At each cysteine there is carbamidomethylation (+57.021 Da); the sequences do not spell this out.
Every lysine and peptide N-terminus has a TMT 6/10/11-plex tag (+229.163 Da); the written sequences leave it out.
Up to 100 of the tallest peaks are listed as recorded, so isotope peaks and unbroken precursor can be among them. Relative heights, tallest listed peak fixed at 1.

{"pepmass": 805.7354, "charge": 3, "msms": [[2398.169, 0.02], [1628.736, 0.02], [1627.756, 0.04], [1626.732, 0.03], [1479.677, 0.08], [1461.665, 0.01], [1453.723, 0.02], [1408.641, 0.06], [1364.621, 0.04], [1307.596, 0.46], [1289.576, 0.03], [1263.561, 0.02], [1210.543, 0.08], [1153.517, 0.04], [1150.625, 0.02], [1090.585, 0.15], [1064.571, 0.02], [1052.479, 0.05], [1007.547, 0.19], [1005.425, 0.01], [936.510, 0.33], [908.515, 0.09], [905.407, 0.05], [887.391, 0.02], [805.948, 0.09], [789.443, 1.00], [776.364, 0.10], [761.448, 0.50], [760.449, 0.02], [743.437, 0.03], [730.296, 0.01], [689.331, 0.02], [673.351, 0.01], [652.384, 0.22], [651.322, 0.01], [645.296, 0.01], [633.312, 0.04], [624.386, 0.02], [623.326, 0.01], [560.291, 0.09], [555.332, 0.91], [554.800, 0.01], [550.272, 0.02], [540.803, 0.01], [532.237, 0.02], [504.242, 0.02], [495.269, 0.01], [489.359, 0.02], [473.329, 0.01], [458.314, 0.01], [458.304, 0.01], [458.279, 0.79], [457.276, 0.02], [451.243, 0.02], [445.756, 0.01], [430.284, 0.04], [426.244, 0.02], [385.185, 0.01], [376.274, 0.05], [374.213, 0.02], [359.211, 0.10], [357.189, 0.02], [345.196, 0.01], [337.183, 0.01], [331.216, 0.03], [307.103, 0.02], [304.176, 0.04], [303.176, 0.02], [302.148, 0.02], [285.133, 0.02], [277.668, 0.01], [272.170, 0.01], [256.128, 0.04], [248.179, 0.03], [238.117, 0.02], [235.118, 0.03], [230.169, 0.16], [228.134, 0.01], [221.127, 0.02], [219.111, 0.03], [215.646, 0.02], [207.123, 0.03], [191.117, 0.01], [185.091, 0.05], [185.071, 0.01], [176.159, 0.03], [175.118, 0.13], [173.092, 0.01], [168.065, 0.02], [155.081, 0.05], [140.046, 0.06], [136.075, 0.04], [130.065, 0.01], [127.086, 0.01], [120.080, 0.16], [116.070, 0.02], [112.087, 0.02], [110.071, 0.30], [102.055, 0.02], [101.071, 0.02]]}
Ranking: {"EVPPHFATPGTFESEWAQR": "99%"}
Modifications: only the fixed ones; Elemental formula: C108[13C]4H160N27[15N]O32; Calculated mass: 2414.1858 Da; Precursor error: -0.6 ppm; Explained intensity: 86%; Bond coverage: 18 of 18; Protein: RRM domain-containing protein (NEMVEDRAFT_v1g112507, A7SBS2); Protein's organism: Nematostella vectensis; Neutral mass: 2414.184 Da
Identified fragments: 175.118 -> y1, 303.176 -> y2, 374.213 -> y3, 560.291 -> y4, 689.331 -> y5, 776.364 -> y6, 905.407 -> y7, 1052.479 -> y8, 1153.517 -> y9, 1210.543 -> y10, 1307.596 -> y11, 1408.641 -> y12, 1479.677 -> y13, 1626.732 -> y14, 359.211 -> b1, 458.279 -> b2, 555.332 -> b3, 652.384 -> b4, 789.443 -> b5, 936.510 -> b6, 1007.547 -> b7, 554.800 -> b8++, 357.189 -> y3-NH3, 887.391 -> y7-H2O, 1289.576 -> y11-H2O, 645.296 -> y11-H2O++, 1461.665 -> y13-H2O, 495.269 -> b7-H2O++, 1090.585 -> b8-H2O, 673.351 -> b11-H2O++, 331.216 -> a1, 430.284 -> a2, 624.386 -> a4, 761.448 -> a5, 908.515 -> a6, 127.086 -> internal PG-CO, 155.081 -> internal PG, 173.092 -> internal AT, 191.117 -> internal FA-CO, 207.123 -> internal PH-CO, 219.111 -> internal FA, 235.118 -> internal PH, 238.117 -> internal TPG-H2O, 256.128 -> internal TPG, 285.133 -> internal HF, 532.237 -> internal PGTFE, 550.272 -> internal PPHFA, 651.322 -> internal PPHFAT, 101.071 -> imm Q, 102.055 -> imm E, 110.071 -> imm H, 112.087 -> imm R-NH3, 120.080 -> imm F, 230.169 -> tag ion

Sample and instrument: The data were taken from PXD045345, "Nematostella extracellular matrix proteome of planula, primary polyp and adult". Sampled organism(s): Nematostella vectensis. Sample details: material: decellularized mesoglea (extracellular matrix). Proteolysis was carried out with trypsin. Acquired on Q Exactive.